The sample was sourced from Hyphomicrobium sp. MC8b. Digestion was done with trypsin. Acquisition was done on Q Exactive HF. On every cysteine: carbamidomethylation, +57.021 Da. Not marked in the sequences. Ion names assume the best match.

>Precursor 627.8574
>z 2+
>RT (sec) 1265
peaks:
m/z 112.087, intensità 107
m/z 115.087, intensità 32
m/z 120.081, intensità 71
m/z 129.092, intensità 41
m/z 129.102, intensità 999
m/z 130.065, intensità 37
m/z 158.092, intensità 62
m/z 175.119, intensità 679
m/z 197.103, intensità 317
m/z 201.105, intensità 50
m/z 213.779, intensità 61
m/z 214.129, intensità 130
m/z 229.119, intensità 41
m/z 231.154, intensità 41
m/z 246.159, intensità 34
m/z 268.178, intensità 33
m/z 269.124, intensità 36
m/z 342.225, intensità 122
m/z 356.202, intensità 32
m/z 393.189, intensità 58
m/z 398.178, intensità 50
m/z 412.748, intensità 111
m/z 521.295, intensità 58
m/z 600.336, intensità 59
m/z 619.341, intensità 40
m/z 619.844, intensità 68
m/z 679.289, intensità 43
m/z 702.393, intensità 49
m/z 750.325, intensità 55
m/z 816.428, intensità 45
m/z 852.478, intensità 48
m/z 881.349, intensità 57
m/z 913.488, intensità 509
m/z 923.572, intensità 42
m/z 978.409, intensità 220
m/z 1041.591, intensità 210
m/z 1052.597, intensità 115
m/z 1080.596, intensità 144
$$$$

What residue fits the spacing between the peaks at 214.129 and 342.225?
For a gap of 128.096, the match is lysine (K), with residue mass 128.095.

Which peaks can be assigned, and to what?
y1 at 175.119, y5 at 702.393, y6 at 816.428, y7 at 913.488, y8 at 1041.591, y8++ at 521.295, b2 at 214.129, b3 at 342.225, b7 at 852.478, b9 at 1080.596, y1-NH3 at 158.092, b2-NH3 at 197.103, a9 at 1052.597, prec-NH3++ at 619.341, internal VE at 229.119, immonium R-NH3 at 112.087

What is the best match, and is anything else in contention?
1) GRKPNWLVER - 99%

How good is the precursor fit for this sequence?
The calculated value is m/z 627.8569, and the resulting error is +0.8 ppm.

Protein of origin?
DNA-binding protein H-NS (SAMN04488557_0736, A0A1I7MYD3, Hyphomicrobium facile), residues 94 to 103; number of other genes with the same peptide: 1.

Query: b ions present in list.
b2, b3, b7 and b9.

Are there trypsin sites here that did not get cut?
The sequence shows 1: after R2.